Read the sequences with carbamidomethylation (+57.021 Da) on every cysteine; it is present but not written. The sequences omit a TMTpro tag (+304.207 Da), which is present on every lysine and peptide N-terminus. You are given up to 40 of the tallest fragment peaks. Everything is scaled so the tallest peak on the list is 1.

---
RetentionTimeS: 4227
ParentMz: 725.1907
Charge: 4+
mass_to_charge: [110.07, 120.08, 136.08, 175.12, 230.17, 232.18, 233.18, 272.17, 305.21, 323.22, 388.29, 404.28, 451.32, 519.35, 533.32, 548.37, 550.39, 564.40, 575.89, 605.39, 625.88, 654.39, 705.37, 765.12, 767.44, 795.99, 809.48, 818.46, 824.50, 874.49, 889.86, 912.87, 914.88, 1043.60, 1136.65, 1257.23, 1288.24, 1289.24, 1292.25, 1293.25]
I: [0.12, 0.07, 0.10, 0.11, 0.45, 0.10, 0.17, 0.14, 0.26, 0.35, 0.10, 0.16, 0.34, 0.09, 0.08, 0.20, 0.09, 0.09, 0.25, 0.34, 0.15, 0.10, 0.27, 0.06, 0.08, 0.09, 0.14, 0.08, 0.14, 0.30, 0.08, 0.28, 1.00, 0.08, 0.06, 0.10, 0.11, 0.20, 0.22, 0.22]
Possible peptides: {"VEGDLKGPEVDIKGPK": 0.50, "VEGDLKGPEVDLKGPK": 0.50}
The sequence fits with Ile and with Leu.
Explained peaks, assuming the first: 305.21 = intact tag, 404.28 = b1, 451.32 = y1, 519.35 = y4++, 533.32 = b2, 548.37 = y2, 575.89 = y5++, 605.39 = y3, 625.88 = b6++, 654.39 = b7++, 705.37 = b4, 765.12 = b13+++, 767.44 = b9++, 795.99 = y9++, 818.46 = b5, 824.50 = y10++, 874.49 = b11++

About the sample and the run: Derived from Homo sapiens. Proteins were subjected to digestion with trypsin. Instrument used: Orbitrap Exploris 480. Fragmentation used: HCD.